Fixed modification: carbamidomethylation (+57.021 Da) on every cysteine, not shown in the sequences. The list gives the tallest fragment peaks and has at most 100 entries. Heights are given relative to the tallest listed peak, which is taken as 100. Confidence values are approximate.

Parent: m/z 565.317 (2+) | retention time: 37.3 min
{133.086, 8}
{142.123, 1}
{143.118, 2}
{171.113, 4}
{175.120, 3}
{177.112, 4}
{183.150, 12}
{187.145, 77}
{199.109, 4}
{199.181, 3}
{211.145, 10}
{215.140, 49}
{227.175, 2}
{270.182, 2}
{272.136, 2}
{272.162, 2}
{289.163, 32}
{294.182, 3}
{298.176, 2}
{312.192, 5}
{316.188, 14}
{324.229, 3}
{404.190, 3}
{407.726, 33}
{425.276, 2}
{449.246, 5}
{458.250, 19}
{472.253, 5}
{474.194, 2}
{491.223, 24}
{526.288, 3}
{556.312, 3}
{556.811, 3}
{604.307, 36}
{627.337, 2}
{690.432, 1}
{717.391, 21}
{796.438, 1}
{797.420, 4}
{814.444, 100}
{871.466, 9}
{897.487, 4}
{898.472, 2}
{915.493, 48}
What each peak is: {"175.120": "y1 +R", "289.163": "y2 +N", "404.190": "y3 +D", "491.223": "y4 +S", "604.307": "y5 +L", "717.391": "y6 +L", "814.444": "y7 +P", "407.726": "y7(2+)", "915.493": "y8 +T", "458.250": "y8(2+)", "215.140": "b2 +TI", "316.188": "b3 +T", "272.136": "y2-NH3", "474.194": "y4-NH3", "796.438": "y7-H2O", "797.420": "y7-NH3", "897.487": "y8-H2O", "898.472": "y8-NH3", "449.246": "y8-H2O(2+)", "298.176": "b3-H2O", "187.145": "a2", "556.312": "precursor-H2O(2+)", "171.113": "int. TP-CO", "183.150": "int. PL-CO", "199.109": "int. TP", "199.181": "int. LL-CO", "211.145": "int. PL", "227.175": "int. LL", "294.182": "int. ITP-H2O", "312.192": "int. ITP", "324.229": "int. PLL", "425.276": "int. ITPL", "526.288": "int. PLLSD", "556.811": "precursor-H2O(2+) M+1"}
Putative peptide: TITPLLSDNR (0.99)
Calculated mass: 1128.6139 Da; Share of listed intensity explained: 94%; Backbone bonds with an ion: 8 of 9; Neutral mass: 1128.619 Da

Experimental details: The sample material stems from Homo sapiens. Fragmented by HCD.